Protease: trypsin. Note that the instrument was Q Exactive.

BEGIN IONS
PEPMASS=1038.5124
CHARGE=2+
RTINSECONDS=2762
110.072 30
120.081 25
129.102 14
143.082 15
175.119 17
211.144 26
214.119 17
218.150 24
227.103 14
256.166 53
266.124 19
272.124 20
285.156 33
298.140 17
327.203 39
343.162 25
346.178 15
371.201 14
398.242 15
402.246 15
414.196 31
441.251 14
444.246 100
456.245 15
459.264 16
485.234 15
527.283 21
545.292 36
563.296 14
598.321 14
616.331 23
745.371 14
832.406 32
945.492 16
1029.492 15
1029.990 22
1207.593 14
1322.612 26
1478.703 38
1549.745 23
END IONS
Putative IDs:
1. AAIAAEAGVDDFLSEATPEAK (confidence 99%)
Elemental formula: C90H142N22O34 | Explained intensity: 68% | Backbone bonds with an ion: 15 of 20 | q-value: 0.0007 | Observed mass: 2075.010 Da | Cleavage: one end was not made by the enzyme
Fragment assignments:
ion	m/z
F immonium	120.081
y1-H2O	129.102
b2	143.082
y2	218.150
int. PE	227.103
b3	256.166
int. AAE	272.124
int. PEA	298.140
b4	327.203
int. AAEA	343.162
b5	398.242
y4	444.246
b6	527.283
y5	545.292
b7	598.321
y6	616.331
y7	745.371
y8	832.406
y9	945.492
p-NH3++	1029.990
y11	1207.593
y12	1322.612
y14	1478.703
y15	1549.745